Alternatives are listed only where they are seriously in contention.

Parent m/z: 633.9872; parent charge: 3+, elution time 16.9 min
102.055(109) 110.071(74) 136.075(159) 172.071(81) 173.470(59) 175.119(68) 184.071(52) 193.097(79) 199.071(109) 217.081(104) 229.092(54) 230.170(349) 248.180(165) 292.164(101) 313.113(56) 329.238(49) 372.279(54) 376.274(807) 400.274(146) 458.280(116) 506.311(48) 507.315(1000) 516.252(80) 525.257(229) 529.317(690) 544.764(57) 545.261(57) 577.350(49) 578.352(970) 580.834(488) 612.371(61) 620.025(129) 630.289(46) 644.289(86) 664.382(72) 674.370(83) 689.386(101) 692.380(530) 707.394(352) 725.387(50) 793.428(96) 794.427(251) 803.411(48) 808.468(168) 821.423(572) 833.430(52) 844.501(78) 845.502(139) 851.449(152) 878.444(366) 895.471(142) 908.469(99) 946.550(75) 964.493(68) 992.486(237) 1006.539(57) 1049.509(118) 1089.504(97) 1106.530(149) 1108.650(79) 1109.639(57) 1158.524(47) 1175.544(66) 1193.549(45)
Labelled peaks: {"imm. E": 102.06, "imm. Y": 136.08, "internal-GN": 172.07, "internal-SE-H2O": 199.07, "internal-SE": 217.08, "internal-GNG": 229.09, "cleaved tag": 230.17, "a2": 372.28, "y1": 376.27, "b2": 400.27, "y2": 507.32, "b3": 529.32, "y3": 578.35, "a4": 664.38, "b4-H2O": 674.37, "y4-H2O": 689.39, "b4": 692.38, "y4": 707.39, "a5": 793.43, "y5": 794.43, "b5-H2O": 803.41, "b5": 821.42, "y6-H2O": 833.43, "y6": 851.45, "b6": 878.44, "y7": 908.47, "a7": 964.49, "b7": 992.49, "b8": 1049.51, "b9-NH3": 1089.50, "b9": 1106.53, "b10-H2O": 1175.54}
Leading candidate: [TMT6plex]-GIEYEGNGGSEAMK[TMT6plex]
Chance of being right: 99%
Mods: a TMT 6/10/11-plex tag on the N-terminus and a TMT 6/10/11-plex tag on K14
Molecular formula: C75[13C]8H132N18[15N]2O28S
Precursor error: -2.7 ppm
Share of listed intensity explained: 73%
Cleavages seen: 12 of 13
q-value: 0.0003
Protein: Small glutamine-rich tetratricopeptide repeat-containing protein 2-like protein (CTHT_0031300, G0S4K2)
Protein's organism: Chaetomium thermophilum
Neutral mass: 1898.940 Da
Residues whose order the peaks leave open: G1-I2

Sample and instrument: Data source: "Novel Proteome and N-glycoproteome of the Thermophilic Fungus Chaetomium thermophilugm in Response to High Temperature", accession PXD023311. The specimen is from Thermochaetoides thermophila. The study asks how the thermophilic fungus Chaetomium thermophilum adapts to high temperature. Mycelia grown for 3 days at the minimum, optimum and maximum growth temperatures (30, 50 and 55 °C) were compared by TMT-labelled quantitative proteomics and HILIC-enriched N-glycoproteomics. Recorded for this sample: strain: CGMCC 3.17990; material: mycelium; medium: CCM medium; time: 3 days growth; temperature: 30, 50 and 55 °C mixed in one TMT set; fraction: 6. Digestion protease: trypsin. MS/MS on Q Exactive Plus, fragmentation by HCD.